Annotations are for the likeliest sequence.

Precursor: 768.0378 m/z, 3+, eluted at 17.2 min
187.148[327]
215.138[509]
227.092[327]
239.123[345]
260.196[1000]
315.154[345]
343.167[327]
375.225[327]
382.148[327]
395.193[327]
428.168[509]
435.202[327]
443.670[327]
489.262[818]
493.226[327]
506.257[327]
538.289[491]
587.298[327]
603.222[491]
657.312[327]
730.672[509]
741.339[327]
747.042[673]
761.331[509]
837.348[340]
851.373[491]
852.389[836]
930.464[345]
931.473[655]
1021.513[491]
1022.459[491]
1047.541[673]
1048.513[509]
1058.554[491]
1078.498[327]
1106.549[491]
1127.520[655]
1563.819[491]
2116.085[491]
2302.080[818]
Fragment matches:
260.20	y2 +LK
375.23	y3 +D
489.26	y4 +N
1047.54	y9
215.14	b2 +IT
852.39	b7
1127.52	b9 +M[Oxidation]K
1078.50	b18^2+
First choice: ITEQDHQM[Oxidation]KQTENTLNDLK (confidence 0.90)
PTMs: oxidation on M8 | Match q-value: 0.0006 | Protein match: Uncharacterized protein LOC122136657 (LOC122136657, A0A9Q9ZX07) | Organism: Cyprinus carpio | Order not shown by the fragments: I1-T2, E3-Q7, M8-K9, T11-L15

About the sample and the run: Origin (species): Cyprinus carpio. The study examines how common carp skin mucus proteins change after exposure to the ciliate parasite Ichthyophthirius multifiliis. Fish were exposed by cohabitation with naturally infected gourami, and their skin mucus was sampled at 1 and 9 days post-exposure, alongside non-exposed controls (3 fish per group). Sample details: material: skin mucus; treatment: Ichthyophthirius multifiliis exposure by cohabitation; time: 1 day post-exposure; group: exposed 1 day. Digestion: trypsin. Measured on TripleTOF 5600.